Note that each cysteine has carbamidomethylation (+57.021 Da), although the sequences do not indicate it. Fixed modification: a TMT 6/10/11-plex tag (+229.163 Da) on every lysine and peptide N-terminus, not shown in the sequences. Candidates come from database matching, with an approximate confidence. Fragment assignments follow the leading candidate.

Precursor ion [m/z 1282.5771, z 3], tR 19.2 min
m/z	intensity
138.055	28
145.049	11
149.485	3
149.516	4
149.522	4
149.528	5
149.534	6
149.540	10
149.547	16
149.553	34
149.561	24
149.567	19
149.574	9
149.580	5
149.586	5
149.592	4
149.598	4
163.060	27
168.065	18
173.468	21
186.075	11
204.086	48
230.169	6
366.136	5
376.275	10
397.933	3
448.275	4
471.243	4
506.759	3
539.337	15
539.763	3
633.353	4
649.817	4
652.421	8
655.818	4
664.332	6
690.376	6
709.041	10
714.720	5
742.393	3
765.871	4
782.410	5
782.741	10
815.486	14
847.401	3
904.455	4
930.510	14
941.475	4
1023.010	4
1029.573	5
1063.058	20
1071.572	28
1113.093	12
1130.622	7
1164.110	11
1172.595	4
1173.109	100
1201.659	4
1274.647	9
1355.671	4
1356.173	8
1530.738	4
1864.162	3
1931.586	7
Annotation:
| m/z | ion |
|---|---|
| 138.055 | HexNAc fragment oxonium |
| 168.065 | HexNAc-2H2O oxonium |
| 186.075 | HexNAc-H2O oxonium |
| 204.086 | HexNAc oxonium |
| 230.169 | tag ion |
| 366.136 | HexHexNAc oxonium |
| 376.275 | y1 |
| 448.275 | b2 |
| 471.243 | b8(2+) |
| 506.759 | b9(2+) |
| 539.337 | y2 |
| 633.353 | b5 |
| 652.421 | y3 |
| 655.818 | b12-17(2+) |
| 664.332 | b12(2+) |
| 690.376 | b6 |
| 714.720 | Y0(3+) |
| 782.410 | y12-17(2+) |
| 815.486 | y4 |
| 930.510 | y5 |
| 941.475 | b8 |
| 1029.573 | y6 |
| 1071.572 | Y0(2+) |
| 1130.622 | y7 |
| 1173.109 | Y1(2+) |
| 1201.659 | y8 |
| 1274.647 | Y2(2+) |
| 1355.671 | Y3(2+) |
| 1356.173 | Y3(2+) isotope |
Best match: AFGGAGHN[Glycan:HexNAc2Hex8]ATVDYLYK selected as M+1
How sure: 90%
Chemical formula: C157[13C]8H256N24[15N]2O77
Monoisotopic mass: 3843.7125 Da
Share of listed intensity explained: 55%
Bonds covered: 11 of 15
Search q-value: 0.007
Stretches of unproven order: A1-F2, G3-A5, H7-N8

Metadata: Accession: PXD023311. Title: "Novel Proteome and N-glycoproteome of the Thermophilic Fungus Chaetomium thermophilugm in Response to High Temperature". The biological source of the sample is Thermochaetoides thermophila. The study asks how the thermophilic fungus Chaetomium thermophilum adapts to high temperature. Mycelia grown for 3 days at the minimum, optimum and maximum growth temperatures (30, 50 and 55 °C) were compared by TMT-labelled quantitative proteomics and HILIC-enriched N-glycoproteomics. Recorded for this sample: strain: CGMCC 3.17990; material: mycelium; medium: CCM medium; time: 3 days growth; temperature: 30, 50 and 55 °C mixed in one TMT set; fraction: 9. Enzyme used for proteolysis: trypsin. Measured on Q Exactive Plus (HCD).